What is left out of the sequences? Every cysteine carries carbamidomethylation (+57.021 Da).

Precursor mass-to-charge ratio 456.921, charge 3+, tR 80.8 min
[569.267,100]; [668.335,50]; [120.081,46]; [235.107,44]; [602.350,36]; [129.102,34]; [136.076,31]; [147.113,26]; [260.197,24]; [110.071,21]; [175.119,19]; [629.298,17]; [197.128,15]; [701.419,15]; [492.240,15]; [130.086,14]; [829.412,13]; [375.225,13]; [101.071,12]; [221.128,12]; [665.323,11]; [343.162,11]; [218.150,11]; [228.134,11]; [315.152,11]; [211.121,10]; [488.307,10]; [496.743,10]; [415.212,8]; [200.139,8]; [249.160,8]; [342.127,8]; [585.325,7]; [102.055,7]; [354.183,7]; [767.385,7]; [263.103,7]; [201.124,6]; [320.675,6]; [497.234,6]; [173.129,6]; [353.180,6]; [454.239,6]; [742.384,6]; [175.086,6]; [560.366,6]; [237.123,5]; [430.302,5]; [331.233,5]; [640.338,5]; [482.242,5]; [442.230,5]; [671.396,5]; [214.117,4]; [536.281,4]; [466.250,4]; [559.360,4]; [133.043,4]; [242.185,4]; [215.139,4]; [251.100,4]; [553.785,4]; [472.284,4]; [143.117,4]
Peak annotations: 569.267 -> b5, 668.335 -> b6, 602.350 -> y5, 129.102 -> y1-H2O, 147.113 -> y1, 260.197 -> y2, 701.419 -> y6, 130.086 -> y1-NH3, 375.225 -> y3, 343.162 -> int(NLD), 211.121 -> b2-NH3, 488.307 -> y4, 342.127 -> int(PED), 585.325 -> y5-NH3, 102.055 -> immonium E, 454.239 -> b4, 640.338 -> a6, 442.230 -> int(VNLD), 242.185 -> y2-H2O
Interpretation: ARPEDVVNLDLK, secure, 99%
PTMs: none; Formula: C59H101N17O20; Calculated monoisotopic mass: 1367.7409 Da; Matched intensity: 46%; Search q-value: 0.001; Protein: Beta-parvin (Parvb, Q9ES46); Stretches of unproven order: A1-E4
Another precursor seems to contribute: DFIYSLHSTER (3+), giving 175.119 -> y1, 263.103 -> b2, 492.240 -> y4, 629.298 -> y5, 742.384 -> y6, 829.412 -> y7

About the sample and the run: The sample was prepared from Mus musculus. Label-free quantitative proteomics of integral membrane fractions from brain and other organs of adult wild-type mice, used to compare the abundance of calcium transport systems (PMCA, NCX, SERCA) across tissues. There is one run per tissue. Experimental condition: genotype: wild type; material: lung; extract: integral membrane fraction (carbonate-extracted); time: adult. Protease for the digest: trypsin.